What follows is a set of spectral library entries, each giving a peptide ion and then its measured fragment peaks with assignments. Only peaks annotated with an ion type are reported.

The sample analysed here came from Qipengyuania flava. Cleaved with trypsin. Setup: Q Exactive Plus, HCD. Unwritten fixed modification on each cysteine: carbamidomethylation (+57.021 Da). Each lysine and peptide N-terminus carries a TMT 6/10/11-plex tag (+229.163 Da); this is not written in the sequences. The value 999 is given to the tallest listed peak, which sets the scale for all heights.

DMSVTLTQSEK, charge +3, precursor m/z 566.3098
101.071,130 imm(Q)
215.139,111 int TL
230.113,166 int TQ
230.169,600 tag ion
376.275,647 y1
476.236,106 b2
505.316,410 y2
563.269,429 b3
592.349,999 y3
634.340,157 a4
662.337,614 b4
702.394,107 y4-18
703.382,222 y4-17
720.409,256 y4
745.375,528 b5-18
763.383,740 b5
821.452,127 y5
876.465,111 b6
Assignment confidence: 0.99

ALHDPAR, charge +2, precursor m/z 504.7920
110.071,117 imm(H)
112.087,41 imm(R-17)
158.092,74 y1-17
169.097,46 int PA
175.119,520 y1
229.129,50 y2-17
230.170,262 tag ion
273.212,35 a1
301.207,155 b1
325.197,40 y3-18
326.181,108 y3-17
333.691,55 b4^2
343.208,999 y3
386.296,48 a2
414.291,138 b2
496.282,19 prec-17^2
551.347,71 b3
666.376,630 b4
Assignment confidence: 0.98

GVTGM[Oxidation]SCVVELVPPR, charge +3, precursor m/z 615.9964
133.043,169 imm(C(cam))
175.119,999 y1
230.169,771 tag ion
352.196,372 y3-17
369.223,971 y3
468.296,380 y4
544.328,557 b4
581.376,274 y5
691.363,352 b5
710.418,540 y6
778.391,128 b6
809.490,501 y7
938.425,234 b7
Assignment confidence: 0.98

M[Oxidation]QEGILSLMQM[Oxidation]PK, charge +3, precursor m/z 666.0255
101.071,136 imm(Q)
104.053,97 imm(M)
230.170,422 tag ion
237.167,70 y2^2
376.275,484 y1
473.327,999 y2
556.366,88 y3-64
620.365,110 y3
691.322,208 b4
740.412,72 b5-64
748.416,68 y4
804.411,254 b5
917.492,91 b6
986.515,162 b7-18
1004.526,96 b7
Assignment confidence: 0.98